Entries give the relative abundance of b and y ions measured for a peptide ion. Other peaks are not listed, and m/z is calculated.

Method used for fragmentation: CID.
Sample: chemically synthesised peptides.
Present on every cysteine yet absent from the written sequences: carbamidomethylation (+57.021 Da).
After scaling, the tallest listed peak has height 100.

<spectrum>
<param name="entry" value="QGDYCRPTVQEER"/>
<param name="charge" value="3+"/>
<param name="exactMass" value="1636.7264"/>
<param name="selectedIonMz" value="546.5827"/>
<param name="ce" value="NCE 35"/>
<mz>175.119 186.087 217.106 281.135 304.162 330.669 390.658 429.719 433.204 439.185 464.178 489.709 507.770 539.243 561.263 587.785 603.272 624.208 660.331 667.793 669.317 726.830 732.315 755.341 761.379 780.309 858.432 877.362 978.410 1014.533</mz>
<rel>7 3 2 6 68 6 4 29 22 7 41 12 83 8 42 100 7 1 29 22 23 30 8 12 7 2 15 1 13 1</rel>
<assignment>"y1+" "b2+" "y3++" "y4++" "y2+" "y5++" "b6++" "y7++" "y3+" "b7++" "b4+" "b8++" "y8++" "b9++" "y4+" "y9++" "b10++" "b5+" "y5+" "b11++" "y10++" "y11++" "b12++" "y12++" "y6+" "b6+" "y7+" "b7+" "b8+" "y8+"</assignment>
</spectrum>

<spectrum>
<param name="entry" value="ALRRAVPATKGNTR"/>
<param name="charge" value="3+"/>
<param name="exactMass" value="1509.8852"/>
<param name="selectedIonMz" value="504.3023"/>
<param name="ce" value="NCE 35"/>
<mz>171.118 175.119 185.128 224.119 249.169 276.167 284.688 288.167 334.222 338.690 341.230 374.209 382.748 390.210 418.267 422.735 447.231 468.791 472.270 497.331 532.838 561.349 568.368 575.326 585.839 618.370 663.889 667.436 668.894 676.374 747.411 764.489 835.526 844.464 943.532 1014.569</mz>
<rel>1 15 2 2 34 10 28 9 25 12 5 16 10 8 24 69 100 24 25 3 24 10 3 37 8 25 5 7 19 41 15 2 1 50 7 6</rel>
<assignment>"b3++" "y1+" "b2+" "y4++" "b4++" "y2+" "b5++" "y5++" "b6++" "y6++" "b3+" "y7++" "b7++" "y3+" "b8++" "y8++" "y4+" "b9++" "y9++" "b4+" "b10++" "b11++" "b5+" "y5+" "y11++" "b12++" "y12++" "b6+" "b13++" "y6+" "y7+" "b7+" "b8+" "y8+" "y9+" "y10+"</assignment>
</spectrum>

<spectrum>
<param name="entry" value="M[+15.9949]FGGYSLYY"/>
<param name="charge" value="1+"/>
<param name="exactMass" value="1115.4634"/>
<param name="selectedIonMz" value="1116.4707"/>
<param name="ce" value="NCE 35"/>
<mz>345.145 352.133 409.154 458.229 545.261 572.217 659.249 708.324 765.345 772.333 822.367 935.397 969.435</mz>
<rel>2 2 4 2 3 23 11 44 2 56 10 100 1</rel>
<assignment>"y2+" "b3+" "b4+" "y3+" "y4+" "b5+" "b6+" "y5+" "y6+" "b7+" "y7+" "b8+" "y8+"</assignment>
</spectrum>

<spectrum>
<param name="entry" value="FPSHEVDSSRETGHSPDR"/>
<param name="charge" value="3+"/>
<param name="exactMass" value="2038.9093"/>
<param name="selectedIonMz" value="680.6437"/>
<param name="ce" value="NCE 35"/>
<mz>235.113 237.619 245.128 290.146 306.148 332.160 334.659 349.169 385.183 387.199 450.198 469.219 474.231 493.714 571.271 598.262 611.290 614.787 636.286 672.300 697.330 715.321 721.835 769.359 783.850 786.356 812.357 827.366 854.885 875.893 899.389 946.928 986.421 1054.502 1141.534 1142.522 1228.567 1271.565 1343.594</mz>
<rel>2 1 2 1 1 2 2 1 3 3 2 7 2 4 10 7 2 44 8 100 3 2 13 3 12 20 10 1 15 3 7 13 1 2 1 1 1 1 1</rel>
<assignment>"b4++" "y4++" "b2+" "y2+" "y5++" "b3+" "y6++" "b6++" "y7++" "y3+" "b8++" "b4+" "y4+" "b9++" "y10++" "b5+" "y5+" "y11++" "b11++" "y12++" "b6+" "b13++" "y13++" "y7+" "b14++" "y14++" "b7+" "b15++" "y15++" "b16++" "b8+" "y17++" "b9+" "y9+" "y10+" "b10+" "y11+" "b11+" "y12+"</assignment>
</spectrum>

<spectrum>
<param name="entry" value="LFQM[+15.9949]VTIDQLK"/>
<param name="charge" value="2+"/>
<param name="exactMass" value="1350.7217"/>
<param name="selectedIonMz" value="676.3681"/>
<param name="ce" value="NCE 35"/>
<mz>260.197 261.160 359.211 388.255 389.218 408.745 482.263 503.282 536.254 546.292 616.366 619.826 635.322 717.414 736.370 816.483 849.454 963.518 964.481 1091.577 1092.539 1205.623 1238.645</mz>
<rel>5 8 1 11 13 1 1 66 16 76 32 18 35 100 9 43 14 46 27 23 18 10 1</rel>
<assignment>"y2+" "b2+" "y6++" "y3+" "b3+" "y7++" "y8++" "y4+" "b4+" "y9++" "y5+" "y10++" "b5+" "y6+" "b6+" "y7+" "b7+" "y8+" "b8+" "y9+" "b9+" "b10+" "y10+"</assignment>
</spectrum>

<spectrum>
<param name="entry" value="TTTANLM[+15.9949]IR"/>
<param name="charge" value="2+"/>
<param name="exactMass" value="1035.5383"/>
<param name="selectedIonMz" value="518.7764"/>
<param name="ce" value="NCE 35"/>
<mz>175.119 203.103 288.203 304.150 367.205 375.187 417.729 435.238 468.253 489.230 548.323 602.314 662.365 733.403 749.350 834.450 862.434 935.498</mz>
<rel>16 9 18 19 2 8 50 43 16 11 25 5 62 100 11 74 9 2</rel>
<assignment>"y1+" "b2+" "y2+" "b3+" "y6++" "b4+" "y7++" "y3+" "y8++" "b5+" "y4+" "b6+" "y5+" "y6+" "b7+" "y7+" "b8+" "y8+"</assignment>
</spectrum>

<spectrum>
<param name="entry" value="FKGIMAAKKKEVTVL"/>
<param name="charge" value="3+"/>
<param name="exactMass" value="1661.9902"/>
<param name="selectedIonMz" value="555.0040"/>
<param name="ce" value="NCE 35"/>
<mz>167.100 231.170 276.171 289.162 332.218 333.192 360.199 408.763 424.247 431.286 446.276 472.811 488.294 508.329 560.329 577.317 609.368 616.863 648.354 666.397 688.424 694.421 716.921 719.391 758.468 766.455 816.519 847.486 944.614 975.581 1015.651 1086.688 1103.676 1217.729 1232.718 1331.787</mz>
<rel>1 4 7 1 1 1 1 2 2 1 2 1 2 1 1 1 3 1 1 8 2 100 11 2 9 26 2 1 1 1 1 1 1 1 1 1</rel>
<assignment>"b3++" "y2+" "b2+" "b5++" "y3+" "b3+" "b7++" "y7++" "b8++" "y4+" "b4+" "y8++" "b9++" "y9++" "y5+" "b5+" "y11++" "b11++" "b6+" "b12++" "y6+" "y13++" "b13++" "b7+" "y14++" "b14++" "y7+" "b8+" "y8+" "b9+" "y9+" "y10+" "b10+" "y11+" "b11+" "b12+"</assignment>
</spectrum>

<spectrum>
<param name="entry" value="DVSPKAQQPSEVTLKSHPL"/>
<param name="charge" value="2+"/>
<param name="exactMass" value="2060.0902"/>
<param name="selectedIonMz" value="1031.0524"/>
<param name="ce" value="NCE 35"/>
<mz>366.214 399.187 453.246 512.295 527.282 581.341 584.286 598.320 604.338 633.820 668.367 684.344 694.425 726.378 732.396 795.472 848.449 854.437 880.489 894.541 916.979 924.005 951.489 965.505 973.539 1023.583 1110.615 1167.564 1207.668 1266.632 1335.727 1367.680 1463.785 1480.764 1534.822 1608.859 1662.917 1695.891 1759.970 1832.950 1946.071</mz>
<rel>4 1 8 1 2 10 1 8 1 1 2 2 4 6 1 12 4 12 83 13 91 31 4 25 100 2 3 6 66 10 8 3 7 7 15 12 1 2 2 3 1</rel>
<assignment>"y3+" "b4+" "y4+" "y9++" "b5+" "y5+" "b11++" "b6+" "y11++" "b12++" "y12++" "b13++" "y6+" "b7+" "y13++" "y7+" "b16++" "b8+" "y16++" "y8+" "b17++" "y17++" "b9+" "b18++" "y18++" "y9+" "y10+" "b11+" "y11+" "b12+" "y12+" "b13+" "y13+" "b14+" "y14+" "b15+" "y15+" "b16+" "y16+" "b17+" "y18+"</assignment>
</spectrum>

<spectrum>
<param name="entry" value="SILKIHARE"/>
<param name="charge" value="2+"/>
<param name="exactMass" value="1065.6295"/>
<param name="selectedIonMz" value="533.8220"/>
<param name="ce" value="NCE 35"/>
<mz>201.123 256.632 278.197 304.162 313.174 314.207 346.726 375.199 377.222 382.245 433.764 442.302 460.295 490.306 512.258 555.386 625.342 692.445 753.437 763.482 866.521 919.584 979.605</mz>
<rel>19 2 2 10 2 10 1 23 32 1 78 12 93 12 97 26 100 12 34 6 24 10 1</rel>
<assignment>"b2+" "y4++" "b5++" "y2+" "y5++" "b3+" "b6++" "y3+" "y6++" "b7++" "y7++" "b4+" "b8++" "y8++" "y4+" "b5+" "y5+" "b6+" "y6+" "b7+" "y7+" "b8+" "y8+"</assignment>
</spectrum>

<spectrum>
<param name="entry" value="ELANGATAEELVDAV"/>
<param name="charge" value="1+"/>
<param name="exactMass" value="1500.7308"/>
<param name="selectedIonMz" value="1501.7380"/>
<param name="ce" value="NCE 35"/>
<mz>428.214 485.235 556.273 645.345 657.320 728.357 774.388 845.425 857.400 946.473 986.443 1017.510 1074.531 1099.527 1188.574 1198.595 1259.611 1313.622 1372.695 1384.659</mz>
<rel>1 1 1 1 2 8 1 1 17 3 21 1 2 34 6 66 4 59 1 100</rel>
<assignment>"b4+" "b5+" "b6+" "y6+" "b7+" "b8+" "y7+" "y8+" "b9+" "y9+" "b10+" "y10+" "y11+" "b11+" "y12+" "b12+" "y13+" "b13+" "y14+" "b14+"</assignment>
</spectrum>

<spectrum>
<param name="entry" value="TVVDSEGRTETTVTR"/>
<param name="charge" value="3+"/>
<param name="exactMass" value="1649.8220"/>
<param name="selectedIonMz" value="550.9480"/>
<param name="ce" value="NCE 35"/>
<mz>175.119 188.121 201.123 276.167 289.169 300.192 375.235 404.214 415.219 422.712 473.235 476.283 482.265 502.251 510.775 537.757 575.297 577.330 588.281 618.813 631.293 638.804 676.326 688.315 688.339 706.373 725.860 738.862 775.394 807.421 844.416 945.464 963.522 1074.506</mz>
<rel>1 1 8 1 1 2 1 1 1 1 2 1 1 1 4 4 2 3 1 5 1 1 10 1 1 1 100 1 1 1 1 1 1 1</rel>
<assignment>"y1+" "y3++" "b2+" "y2+" "y5++" "b3+" "y3+" "y7++" "b4+" "b8++" "b9++" "y4+" "y8++" "b5+" "y9++" "b10++" "y10++" "y5+" "b11++" "y11++" "b6+" "b12++" "y12++" "b7+" "b13++" "y6+" "y13++" "b14++" "y14++" "y7+" "b8+" "b9+" "y8+" "b10+"</assignment>
</spectrum>